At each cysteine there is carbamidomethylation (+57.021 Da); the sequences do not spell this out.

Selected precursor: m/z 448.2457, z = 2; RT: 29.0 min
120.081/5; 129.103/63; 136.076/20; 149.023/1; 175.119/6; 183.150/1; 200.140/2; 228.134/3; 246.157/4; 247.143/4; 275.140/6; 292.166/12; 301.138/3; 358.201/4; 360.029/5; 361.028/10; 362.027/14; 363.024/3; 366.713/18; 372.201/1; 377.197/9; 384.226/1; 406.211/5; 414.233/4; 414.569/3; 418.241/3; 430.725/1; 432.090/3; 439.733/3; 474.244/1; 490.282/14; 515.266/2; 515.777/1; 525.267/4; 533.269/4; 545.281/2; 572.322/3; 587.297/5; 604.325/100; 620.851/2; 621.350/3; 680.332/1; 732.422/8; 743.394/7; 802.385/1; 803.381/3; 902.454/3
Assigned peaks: 175.12 y_1 +R | 246.16 y_2 +A | 377.20 y_3 +M | 490.28 y_4 +L | 604.33 y_5 +N | 732.42 y_6 +K | 366.71 y_6²⁺ | 292.17 b_2 +YK | 406.21 b_3 +N | 587.30 y_5-NH3 | 358.20 y_6-NH3²⁺ | 275.14 b_2-NH3 | 439.73 p-NH3²⁺ | 200.14 internal NL-CO | 228.13 internal NL | 136.08 imm Y
Likeliest peptide: YKNLMAR (near certain)
Mods: none
Elemental formula: C39H66N12O10S
Monoisotopic mass: 894.4746 Da
Precursor error: +2.6 ppm
Bonds covered: 6 of 6
Source protein: Enhancer of filamentation 1 (NEDD9, Q14511)
Position in protein: 3-9
Protein's organism: Homo sapiens
Order not fixed by the main ion series: none

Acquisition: Sampled organism(s): Homo sapiens. The protease used was trypsin. Ions fragmented via HCD.